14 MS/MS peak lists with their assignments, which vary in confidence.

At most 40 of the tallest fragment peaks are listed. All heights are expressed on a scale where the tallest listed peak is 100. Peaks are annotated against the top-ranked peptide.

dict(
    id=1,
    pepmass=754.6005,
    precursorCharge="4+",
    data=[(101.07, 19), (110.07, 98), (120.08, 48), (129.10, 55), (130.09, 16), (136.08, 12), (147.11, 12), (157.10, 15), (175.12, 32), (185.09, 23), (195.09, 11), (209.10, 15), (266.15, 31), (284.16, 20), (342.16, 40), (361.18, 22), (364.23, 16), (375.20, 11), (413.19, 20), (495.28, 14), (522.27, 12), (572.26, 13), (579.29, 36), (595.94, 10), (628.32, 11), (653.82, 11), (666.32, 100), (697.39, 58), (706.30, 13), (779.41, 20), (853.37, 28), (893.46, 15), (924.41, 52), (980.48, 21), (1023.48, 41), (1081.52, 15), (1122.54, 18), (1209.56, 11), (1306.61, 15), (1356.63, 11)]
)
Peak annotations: 175.12 [y1 +R], 375.20 [y3 +AE], 522.27 [y4 +F], 579.29 [y5 +G], 666.32 [y6 +S], 779.41 [y7 +I], 893.46 [y8 +N], 980.48 [y9 +S], 1081.52 [y10 +T], 1356.63 [y13 +GAF], 342.16 [b3 +FGH], 413.19 [b4 +A], 628.32 [b6 +SK], 572.26 [b17(3+)], 595.94 [b18(3+) +A], 1209.56 [b24-17(2+)], 157.10 [int(PS-28)], 185.09 [int(PS)], 195.09 [int(GH)], 209.10 [int(HA)], 110.07 [Imm-H], 120.08 [Imm-F]
Suggested sequence: FGHASKPSNSDTGFSHGAFTSNISGFAER via the M+2 peak
Conf.: 80%
Other possibilities: FGHASKPSN[Deamidated]SDTGFSHGAFTSNISGFAER via the M+1 peak - 20%
The 1 Da shift has two readings: isotope or deamidation.
Source protein: Differentiation regulator (NCU06459, Q7RYW0); Location: 20-48; Species: Neurospora crassa

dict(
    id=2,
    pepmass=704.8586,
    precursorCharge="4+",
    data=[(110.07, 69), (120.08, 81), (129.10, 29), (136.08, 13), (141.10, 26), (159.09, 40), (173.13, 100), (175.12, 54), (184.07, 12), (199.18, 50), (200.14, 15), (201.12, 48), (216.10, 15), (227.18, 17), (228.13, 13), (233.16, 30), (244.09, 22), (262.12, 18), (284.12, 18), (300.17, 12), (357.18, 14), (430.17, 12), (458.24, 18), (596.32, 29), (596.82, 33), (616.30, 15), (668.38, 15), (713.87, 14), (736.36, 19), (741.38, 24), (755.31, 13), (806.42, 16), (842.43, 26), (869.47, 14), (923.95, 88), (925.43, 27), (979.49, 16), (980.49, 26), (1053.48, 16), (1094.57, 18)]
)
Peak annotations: 175.12 [y1 +R], 869.47 [y7], 713.87 [y12(2+)], 923.95 [y16(2+)], 616.30 [y16(3+)], 980.49 [y17(2+) +L], 201.12 [b2 +SI], 173.13 [a2], 199.18 [int(IL-28)], 216.10 [int(EN-28)], 227.18 [int(IL)], 244.09 [int(EN)], 300.17 [int(LW)], 110.07 [Imm-H], 120.08 [Imm-F], 159.09 [Imm-W]
Suggested sequence: SILWEN[Deamidated]ILPGHENATDRPAFEIHR
Conf.: 60%
Other possibilities: SILWENILPGHENATDRPAFEIHR via the M+1 peak - 30%
The 1 Da shift has two readings: isotope or deamidation.
Source protein: COBW domain-containing protein 1 (NCU11371, A7UX46); Location: 292-315; Species: Neurospora crassa

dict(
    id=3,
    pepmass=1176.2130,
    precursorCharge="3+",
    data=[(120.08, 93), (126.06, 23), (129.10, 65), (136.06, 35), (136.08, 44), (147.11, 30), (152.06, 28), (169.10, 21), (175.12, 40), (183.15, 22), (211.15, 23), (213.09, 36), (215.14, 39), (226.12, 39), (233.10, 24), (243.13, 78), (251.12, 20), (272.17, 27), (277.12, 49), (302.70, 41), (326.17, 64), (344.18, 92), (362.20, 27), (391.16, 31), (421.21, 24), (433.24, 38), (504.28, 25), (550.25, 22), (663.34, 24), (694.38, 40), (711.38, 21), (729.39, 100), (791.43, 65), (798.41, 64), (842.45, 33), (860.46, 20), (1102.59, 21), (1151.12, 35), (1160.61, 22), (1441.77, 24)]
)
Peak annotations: 147.11 [y1 +K], 362.20 [y4 +AGS], 433.24 [y5 +A], 504.28 [y6 +A], 729.39 [y8 +PQ], 243.13 [b2 +LE], 344.18 [b3 +T], 129.10 [y1-18], 711.38 [y8-18], 798.41 [y9-98], 1441.77 [y15-98], 326.17 [b3-18], 215.14 [a2], 226.12 [int(PQ)], 233.10 [int(TM)], 277.12 [int(FE)], 391.16 [int(FEN)], 421.21 [int(PPPE)], 550.25 [int(PPPEE)], 663.34 [int(PPPEEI)], 694.38 [int(PPEEIK)], 120.08 [Imm-F], 136.08 [Imm-Y]
Suggested sequence: LETMFENYPPPEEIKS[Phospho]PVATFKS[Phospho]PQAAAGSK via the M+2 peak
Conf.: 80%
Other possibilities: LETMFENYPPPEEIKSPVAT[Phospho]FKS[Phospho]PQAAAGSK via the M+2 peak - 5%
Positional isomers that this scan does not fully resolve.
Source protein: PHD-type domain-containing protein (NCU00070, Q7RX80); Location: 156-186; Species: Neurospora crassa

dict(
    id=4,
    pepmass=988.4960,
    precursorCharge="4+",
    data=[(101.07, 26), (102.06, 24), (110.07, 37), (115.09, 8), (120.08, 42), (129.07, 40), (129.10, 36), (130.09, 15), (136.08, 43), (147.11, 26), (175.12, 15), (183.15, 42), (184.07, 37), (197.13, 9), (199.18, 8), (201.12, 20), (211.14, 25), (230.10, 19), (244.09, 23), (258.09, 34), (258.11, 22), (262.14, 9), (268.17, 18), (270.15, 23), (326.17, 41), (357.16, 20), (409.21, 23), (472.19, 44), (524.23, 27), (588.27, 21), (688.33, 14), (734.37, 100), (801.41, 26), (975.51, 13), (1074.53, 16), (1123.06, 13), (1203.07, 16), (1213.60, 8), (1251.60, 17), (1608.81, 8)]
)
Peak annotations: 147.11 [y1 +K], 262.14 [y2 +D], 409.21 [y3 +F], 524.23 [y4 +D], 734.37 [y6 +PI], 975.51 [y9 +AGI], 1123.06 [y20(2+)], 1203.07 [y21(2+) +C[Carbamidomethyl]], 1251.60 [y22(2+) +P], 129.07 [b2 +GA], 258.11 [b3 +E], 688.33 [b7], 801.41 [b8 +I], 129.10 [y1-18], 130.09 [y1-17], 101.07 [a2], 183.15 [int(PL-28)], 201.12 [int(IS)], 211.14 [int(PL)], 268.17 [int(GPL)], 326.17 [int(PID)], 357.16 [int(PC[Carbamidomethyl]V)], 472.19 [int(PC[Carbamidomethyl]VD)], 588.27 [int(PIDFD)], 102.06 [Imm-E], 110.07 [Imm-H], 120.08 [Imm-F], 136.08 [Imm-Y]
Suggested sequence: GAEYGPLISSLLSSAPC[Carbamidomethyl]VDYFIGSIHHTAGIPIDFDK via the M+3 peak
Conf.: 90%
PTMs: carbamidomethylation on C17; Molecular formula: C180H271N43O55S; Source protein: Histidinol-phosphatase (NCU06974, Q7SAH5); Location: 102-138; Species: Neurospora crassa; Order taken from the database: G1-A2, Y4-L7, S9-A15, V18-T28, A29-I31, P32-I33

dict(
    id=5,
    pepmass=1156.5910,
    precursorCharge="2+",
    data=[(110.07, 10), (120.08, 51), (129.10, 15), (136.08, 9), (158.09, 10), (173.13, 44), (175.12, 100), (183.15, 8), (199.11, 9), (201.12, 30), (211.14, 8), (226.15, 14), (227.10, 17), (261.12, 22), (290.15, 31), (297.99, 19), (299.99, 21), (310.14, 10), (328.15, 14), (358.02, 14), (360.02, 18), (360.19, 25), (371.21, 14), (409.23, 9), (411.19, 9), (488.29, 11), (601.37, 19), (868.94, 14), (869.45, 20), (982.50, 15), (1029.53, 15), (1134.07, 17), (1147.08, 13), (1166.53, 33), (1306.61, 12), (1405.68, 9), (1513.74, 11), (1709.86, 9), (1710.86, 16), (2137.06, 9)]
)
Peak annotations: 175.12 [y1 +R], 290.15 [y2 +D], 1166.53 [y10], 868.94 [y15(2+)], 201.12 [b2 +SI], 158.09 [y1-17], 173.13 [a2], 199.11 [int(PE-28)], 227.10 [int(PE)], 310.14 [int(PET-18)], 328.15 [int(PET)], 120.08 [Imm-F], 869.45 [y15(2+) M+1]
Suggested sequence: SIFPETTIVRPAPMFGFEDR via the M+2 peak
Conf.: 90%
PTMs: none; Molecular formula: C106H160N26O30S; Source protein: NADH-ubiquinone oxidoreductase 40 kDa subunit, mitochondrial (nuo40, P25284); Location: 190-209; Species: Neurospora crassa; Order taken from the database: S1-I2, F3-E5, T6-R10, P11-E18

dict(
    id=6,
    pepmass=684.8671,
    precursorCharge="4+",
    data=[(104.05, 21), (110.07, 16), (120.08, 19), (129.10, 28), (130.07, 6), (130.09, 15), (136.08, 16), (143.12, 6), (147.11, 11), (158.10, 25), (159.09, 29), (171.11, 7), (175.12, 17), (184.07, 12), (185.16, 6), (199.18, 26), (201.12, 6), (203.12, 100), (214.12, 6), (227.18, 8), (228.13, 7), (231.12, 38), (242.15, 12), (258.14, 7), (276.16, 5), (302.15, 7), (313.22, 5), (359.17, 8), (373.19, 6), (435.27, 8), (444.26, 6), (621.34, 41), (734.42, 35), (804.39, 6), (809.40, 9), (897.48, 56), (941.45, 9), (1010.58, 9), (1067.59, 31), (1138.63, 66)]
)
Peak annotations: 147.11 [y1 +K], 276.16 [y2 +E], 804.39 [y6], 941.45 [y7 +H], 227.18 [b2 +LL], 129.10 [y1-18], 130.09 [y1-17], 258.14 [y2-18], 130.07 [y2-17(2+)], 199.18 [a2], 110.07 [Imm-H], 136.08 [Imm-Y], 159.09 [Imm-W]
Suggested sequence: LLEDLKEDLWLVNVIHHDYLEK via the M+2 peak
Conf.: 80%
Other possibilities: LLEDLKEDLWLVN[Deamidated]VIHHDYLEK via the M+1 peak - 10%
The 1 Da shift has two readings: isotope or deamidation.
Source protein: Methylenetetrahydrofolate reductase 2 (NCU09545, Q7S2B6); Location: 651-672; Species: Neurospora crassa

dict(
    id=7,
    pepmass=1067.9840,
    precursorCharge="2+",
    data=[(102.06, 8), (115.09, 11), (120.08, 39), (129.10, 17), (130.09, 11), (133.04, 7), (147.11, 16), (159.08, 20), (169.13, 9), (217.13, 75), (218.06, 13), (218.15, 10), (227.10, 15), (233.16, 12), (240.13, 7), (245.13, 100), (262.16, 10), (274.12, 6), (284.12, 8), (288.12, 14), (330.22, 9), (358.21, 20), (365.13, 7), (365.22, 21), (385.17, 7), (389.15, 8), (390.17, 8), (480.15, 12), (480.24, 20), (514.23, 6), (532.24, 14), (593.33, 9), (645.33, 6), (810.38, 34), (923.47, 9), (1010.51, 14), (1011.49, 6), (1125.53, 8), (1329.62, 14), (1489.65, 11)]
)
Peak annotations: 147.11 [y1 +K], 218.15 [y2 +A], 365.22 [y3 +F], 480.24 [y4 +D], 593.33 [y5 +I], 810.38 [y7 +GC[Carbamidomethyl]], 923.47 [y8 +I], 1010.51 [y9 +S], 1125.53 [y10 +D], 1329.62 [y12 +GF], 1489.65 [y13 +C[Carbamidomethyl]], 159.08 [b2 +TG], 288.12 [b3 +E], 385.17 [b4 +P], 532.24 [b5 +F], 645.33 [b6 +I], 129.10 [y1-18], 130.09 [y1-17], 514.23 [b5-18], 217.13 [int(PF-28)], 218.06 [int(C[Carbamidomethyl]G)], 227.10 [int(EP)], 245.13 [int(PF)], 274.12 [int(IC[Carbamidomethyl])], 284.12 [int(GEP)], 358.21 [int(PFI)], 365.13 [int(C[Carbamidomethyl]GF)], 389.15 [int(C[Carbamidomethyl]ID)], 480.15 [int(C[Carbamidomethyl]GFD)], 102.06 [Imm-E], 120.08 [Imm-F], 133.04 [Imm-C(cam)]
Suggested sequence: TGEPFIC[Carbamidomethyl]GFDSIGC[Carbamidomethyl]IDFAK via the M+1 peak
Conf.: 99%
PTMs: carbamidomethylation on C7 and carbamidomethylation on C14; Molecular formula: C95H140N22O30S2; Source protein: Proteasome subunit beta (pcb-3, Q7SEN9); Location: 116-134; Species: Neurospora crassa; Order taken from the database: T1-G2, G8-F9, G13-C14

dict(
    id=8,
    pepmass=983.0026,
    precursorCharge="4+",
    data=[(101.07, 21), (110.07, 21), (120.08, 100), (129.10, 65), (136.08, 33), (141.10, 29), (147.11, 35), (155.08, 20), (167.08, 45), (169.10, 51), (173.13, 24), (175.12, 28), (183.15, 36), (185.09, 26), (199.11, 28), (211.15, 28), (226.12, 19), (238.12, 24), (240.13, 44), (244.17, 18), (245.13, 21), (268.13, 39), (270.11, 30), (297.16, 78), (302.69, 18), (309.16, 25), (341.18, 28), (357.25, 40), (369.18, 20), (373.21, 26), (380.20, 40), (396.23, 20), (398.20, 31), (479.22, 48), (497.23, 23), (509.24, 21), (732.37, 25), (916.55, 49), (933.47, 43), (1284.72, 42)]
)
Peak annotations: 147.11 [y1 +K], 357.25 [y3 +PL], 916.55 [y8], 1284.72 [y12], 129.10 [y1-18], 497.23 [b6-18], 226.12 [int(APG)], 240.13 [int(PAA)], 270.11 [int(PGD)], 297.16 [int(PAQ)], 369.18 [int(PGDV)], 396.23 [int(PAQV)], 398.20 [int(TPAQ)], 101.07 [Imm-Q], 120.08 [Imm-F], 136.08 [Imm-Y]
Suggested sequence: TSSPAAPGVPFY[Phospho]TPAQVPAAGTPLPSTPGDVPTLFTPLK via the M+1 peak
Conf.: 25%
Other possibilities: TSS[Phospho]PAAPGVPFYTPAQVPAAGTPLPSTPGDVPTLFTPLK via the M+1 peak - 15%; TSSPAAPGVPFYT[Phospho]PAQVPAAGTPLPSTPGDVPTLFTPLK via the M+1 peak - 5%
Positional isomers that this scan does not fully resolve.

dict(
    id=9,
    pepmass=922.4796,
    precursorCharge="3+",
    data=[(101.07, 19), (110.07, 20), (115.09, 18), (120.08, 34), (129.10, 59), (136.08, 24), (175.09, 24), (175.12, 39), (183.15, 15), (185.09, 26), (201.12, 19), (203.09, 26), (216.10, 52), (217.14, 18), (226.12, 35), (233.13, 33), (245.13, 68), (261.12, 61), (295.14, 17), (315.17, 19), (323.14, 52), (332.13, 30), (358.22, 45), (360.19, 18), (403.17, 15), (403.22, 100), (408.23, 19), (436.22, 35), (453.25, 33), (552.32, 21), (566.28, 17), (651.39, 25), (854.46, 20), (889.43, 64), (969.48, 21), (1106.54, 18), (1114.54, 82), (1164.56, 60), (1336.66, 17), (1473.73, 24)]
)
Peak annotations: 175.12 [y1 +R], 889.43 [y9], 1114.54 [y11 +PQ], 1473.73 [y14 +PYV], 101.07 [Imm-Q], 120.08 [Imm-F], 136.08 [Imm-Y]
Suggested sequence: SGGPAASIPGGLQVVPYVPQPAGGNFGNR via the M+1 peak
Conf.: 50%

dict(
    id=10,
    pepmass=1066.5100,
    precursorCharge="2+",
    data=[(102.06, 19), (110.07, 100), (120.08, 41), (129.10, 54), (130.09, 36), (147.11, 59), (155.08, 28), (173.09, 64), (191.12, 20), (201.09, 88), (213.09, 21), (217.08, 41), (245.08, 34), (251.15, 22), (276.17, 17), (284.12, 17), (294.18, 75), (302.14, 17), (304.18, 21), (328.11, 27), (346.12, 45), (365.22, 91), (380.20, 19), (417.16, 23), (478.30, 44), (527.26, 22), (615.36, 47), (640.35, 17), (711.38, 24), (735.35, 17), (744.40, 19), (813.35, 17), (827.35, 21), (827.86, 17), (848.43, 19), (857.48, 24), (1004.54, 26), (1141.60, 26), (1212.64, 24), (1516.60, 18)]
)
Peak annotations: 147.11 [y1 +K], 294.18 [y2 +F], 365.22 [y3 +A], 478.30 [y4 +L], 615.36 [y5 +H], 744.40 [y6 +E], 857.48 [y7 +L], 1004.54 [y8 +F], 1141.60 [y9 +H], 1212.64 [y10 +A], 201.09 [b2 +AE], 302.14 [b3 +T], 417.16 [b4 +D], 827.35 [b15(2+)], 129.10 [y1-18], 130.09 [y1-17], 276.17 [y2-18], 284.12 [b3-18], 173.09 [a2], 217.08 [int(TD)], 245.08 [int(DE)], 251.15 [int(HL)], 328.11 [int(ETD-18)], 346.12 [int(ETD)], 527.26 [int(HFLE)], 102.06 [Imm-E], 110.07 [Imm-H], 120.08 [Imm-F]
Suggested sequence: AETDETNGTAHFLEHLAFK via the M+1 peak
Conf.: 90%
Other possibilities: AETDETN[Deamidated]GTAHFLEHLAFK - 10%
The 1 Da shift has two readings: isotope or deamidation.
PTMs: none; Molecular formula: C94H139N25O32; Source protein: Mitochondrial-processing peptidase subunit beta (pep, P11913); Location: 74-92; Species: Neurospora crassa; Order taken from the database: A1-E2, E5-T9

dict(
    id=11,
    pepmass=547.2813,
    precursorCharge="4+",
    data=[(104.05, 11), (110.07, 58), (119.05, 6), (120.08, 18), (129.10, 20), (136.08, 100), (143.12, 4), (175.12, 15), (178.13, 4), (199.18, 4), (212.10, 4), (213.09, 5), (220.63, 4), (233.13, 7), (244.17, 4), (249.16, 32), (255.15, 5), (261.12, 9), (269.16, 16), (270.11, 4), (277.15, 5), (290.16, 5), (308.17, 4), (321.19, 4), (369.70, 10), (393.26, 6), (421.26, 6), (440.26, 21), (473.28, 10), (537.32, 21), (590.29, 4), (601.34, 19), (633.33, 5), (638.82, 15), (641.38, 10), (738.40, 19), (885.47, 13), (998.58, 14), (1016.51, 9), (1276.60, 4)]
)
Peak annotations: 175.12 [y1 +R], 473.28 [y4 +ANL], 601.34 [y5 +Q], 738.40 [y6 +H], 369.70 [y6(2+)], 885.47 [y7 +F], 1016.51 [y8 +M], 590.29 [y9(2+) +Y], 638.82 [y10(2+) +P], 277.15 [b2 +YL], 249.16 [a2], 213.09 [int(PD)], 233.13 [int(PY-28)], 261.12 [int(PY)], 308.17 [int(GLH)], 421.26 [int(LGLH)], 104.05 [Imm-M], 110.07 [Imm-H], 120.08 [Imm-F], 136.08 [Imm-Y]
Suggested sequence: YLLGLHPDPYMFHQANLR via the M+1 peak
Conf.: 99%
PTMs: none; Molecular formula: C102H149N27O25S; Source protein: Non-anchored cell wall protein 1 (ncw-1, Q1K5A2); Location: 541-558; Species: Neurospora crassa; Order taken from the database: Y1-L2, L3-D8, A15-L17

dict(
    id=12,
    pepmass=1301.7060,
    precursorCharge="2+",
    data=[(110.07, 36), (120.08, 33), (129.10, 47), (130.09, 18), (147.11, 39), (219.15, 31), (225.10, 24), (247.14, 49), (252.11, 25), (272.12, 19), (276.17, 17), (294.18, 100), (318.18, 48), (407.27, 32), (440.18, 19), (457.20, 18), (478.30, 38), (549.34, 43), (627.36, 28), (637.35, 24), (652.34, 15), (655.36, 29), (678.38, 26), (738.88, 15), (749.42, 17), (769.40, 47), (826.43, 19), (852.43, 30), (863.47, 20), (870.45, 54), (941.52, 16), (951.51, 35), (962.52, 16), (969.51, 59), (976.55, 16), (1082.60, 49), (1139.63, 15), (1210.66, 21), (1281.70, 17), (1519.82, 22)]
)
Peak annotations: 147.11 [y1 +K], 294.18 [y2 +F], 407.27 [y3 +I], 478.30 [y4 +A], 549.34 [y5 +A], 678.38 [y6 +E], 749.42 [y7 +A], 863.47 [y8 +N], 976.55 [y9 +L], 1519.82 [y16], 247.14 [b2 +FV], 318.18 [b3 +A], 655.36 [b6 +LSH], 769.40 [b7 +N], 870.45 [b8 +T], 969.51 [b9 +V], 1082.60 [b10 +I], 1139.63 [b11 +G], 1210.66 [b12 +A], 1281.70 [b13 +A], 962.52 [b20(2+)], 129.10 [y1-18], 130.09 [y1-17], 276.17 [y2-18], 652.34 [y13-17(2+)], 637.35 [b6-18], 852.43 [b8-18], 951.51 [b9-18], 219.15 [a2], 627.36 [a6], 941.52 [a9], 225.10 [int(SH)], 252.11 [int(HN)], 272.12 [int(AEA)], 110.07 [Imm-H], 120.08 [Imm-F]
Suggested sequence: FVALSHNTVIGAAGSSILNAEAAIFK via the M+1 peak
Conf.: 99%
PTMs: none; Molecular formula: C118H189N31O35; Source protein: Aspartate-semialdehyde dehydrogenase (hom-1, Q7SF95); Location: 334-359; Species: Neurospora crassa; Order taken from the database: F1-V2, L4-H6, G14-I17

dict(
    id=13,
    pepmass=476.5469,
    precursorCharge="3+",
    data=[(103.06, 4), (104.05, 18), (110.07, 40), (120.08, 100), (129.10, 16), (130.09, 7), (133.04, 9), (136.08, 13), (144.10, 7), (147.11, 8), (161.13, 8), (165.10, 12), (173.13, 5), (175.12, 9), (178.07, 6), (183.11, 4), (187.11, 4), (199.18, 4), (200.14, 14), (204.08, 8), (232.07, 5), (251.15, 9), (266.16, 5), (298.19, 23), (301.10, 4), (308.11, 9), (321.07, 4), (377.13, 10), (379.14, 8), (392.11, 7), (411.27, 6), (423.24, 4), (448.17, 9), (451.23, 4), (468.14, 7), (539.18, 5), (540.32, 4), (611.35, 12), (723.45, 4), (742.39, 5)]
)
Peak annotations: no assignments
Suggested sequence: none found

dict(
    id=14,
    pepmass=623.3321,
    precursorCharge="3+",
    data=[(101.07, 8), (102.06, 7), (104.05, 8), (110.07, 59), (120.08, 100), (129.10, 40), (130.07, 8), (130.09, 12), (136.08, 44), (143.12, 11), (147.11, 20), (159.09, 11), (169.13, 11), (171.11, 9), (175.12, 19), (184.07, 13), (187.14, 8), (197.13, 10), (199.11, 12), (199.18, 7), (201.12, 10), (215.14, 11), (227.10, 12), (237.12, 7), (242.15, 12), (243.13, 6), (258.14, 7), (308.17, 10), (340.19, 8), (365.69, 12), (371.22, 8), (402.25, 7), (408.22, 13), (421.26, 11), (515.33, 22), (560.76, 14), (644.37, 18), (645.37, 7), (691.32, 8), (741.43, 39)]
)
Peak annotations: 147.11 [y1 +K], 187.14 [y3(2+) +LI], 308.17 [b3 +HGL], 421.26 [b4 +I], 365.69 [b7(2+) +HGD], 560.76 [b10(2+) +FNE], 691.32 [b12(2+) +FN], 129.10 [y1-18], 130.09 [y1-17], 102.06 [Imm-E], 110.07 [Imm-H], 120.08 [Imm-F]
Suggested sequence: HGLIHGDFNEFNILIK via the M+1 peak
Conf.: 80%

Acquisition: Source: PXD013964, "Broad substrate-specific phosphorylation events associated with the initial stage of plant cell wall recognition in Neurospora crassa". The sample analysed here came from Neurospora crassa. Proteolytic enzyme: trypsin. The instrument in this experiment was Q Exactive.